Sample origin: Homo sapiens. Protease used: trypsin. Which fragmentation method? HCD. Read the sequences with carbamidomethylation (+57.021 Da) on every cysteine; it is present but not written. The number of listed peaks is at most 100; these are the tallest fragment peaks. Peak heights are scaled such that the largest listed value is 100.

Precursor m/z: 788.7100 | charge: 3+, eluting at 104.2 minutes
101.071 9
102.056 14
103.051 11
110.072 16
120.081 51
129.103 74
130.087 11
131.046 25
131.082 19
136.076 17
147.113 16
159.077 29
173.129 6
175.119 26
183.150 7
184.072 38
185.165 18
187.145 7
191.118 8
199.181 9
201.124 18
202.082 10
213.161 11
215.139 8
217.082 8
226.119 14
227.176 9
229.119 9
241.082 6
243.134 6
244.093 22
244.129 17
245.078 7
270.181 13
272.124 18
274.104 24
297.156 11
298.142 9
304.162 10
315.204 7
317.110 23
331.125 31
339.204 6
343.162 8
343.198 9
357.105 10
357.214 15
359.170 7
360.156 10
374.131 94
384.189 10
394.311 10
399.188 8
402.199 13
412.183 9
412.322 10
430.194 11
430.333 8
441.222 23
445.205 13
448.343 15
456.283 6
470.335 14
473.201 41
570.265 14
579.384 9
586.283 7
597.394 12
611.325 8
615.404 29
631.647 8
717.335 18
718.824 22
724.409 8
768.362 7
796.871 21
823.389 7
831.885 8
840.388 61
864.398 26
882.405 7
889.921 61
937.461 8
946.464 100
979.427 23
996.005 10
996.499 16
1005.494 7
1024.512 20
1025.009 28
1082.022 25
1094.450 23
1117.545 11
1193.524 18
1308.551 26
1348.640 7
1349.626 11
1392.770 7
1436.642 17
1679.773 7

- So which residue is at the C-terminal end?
  Arginine (R).

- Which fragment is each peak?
  y1+ +R = 175.12; y2+ +E = 304.16; y3+ +H = 441.22; y4+ +E = 570.27; y5+ +F = 717.34; y5++ = 359.17; y6+ +F = 864.40; y7+ +D = 979.43; y8+ +D = 1094.45; y9+ +V = 1193.52; y10+ +D = 1308.55; y11+ +K = 1436.64; y11++ = 718.82; y12++ +V = 768.36; y13++ +G = 796.87; y14+ +S = 1679.77; y14++ = 840.39; y15++ +V = 889.92; y16++ +I = 946.46; y17++ +V = 996.01; y18++ +G = 1024.51; y19++ +D = 1082.02; y20++ +A = 1117.55; b1+ +(carb)-S = 131.05; b2+ +A = 202.08; b3+ +D = 317.11; b4+ +G = 374.13; b5+ +V = 473.20; b6+ +I = 586.28; y16-H2O++ = 937.46; b2-H2O+ = 184.07; a1+ = 103.05; a5+ = 445.21; internal VI-CO = 185.17; internal VI = 213.16; internal ADG = 244.09; internal KD = 244.13; internal GVI = 270.18; internal DGV = 272.12; internal ADGV = 343.16; internal VKD = 343.20; internal IVSG = 357.21; imm. E = 102.06; imm. H = 110.07; imm. F = 120.08; y17++ isotope = 996.50; y18++ isotope = 1025.01

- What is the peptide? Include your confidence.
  {"(carb)-SADGVIVSGVKDVDDFFEHER": "near certain"}

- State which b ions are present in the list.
  b1, b2, b3, b4, b5 and b6.

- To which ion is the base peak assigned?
  Identity of m/z 946.464: y16++ - the last 16 residues (IVSGVKDVDDFFEHER), charge 2+.

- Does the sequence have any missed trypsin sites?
  The number of missed sites is 1: after K11.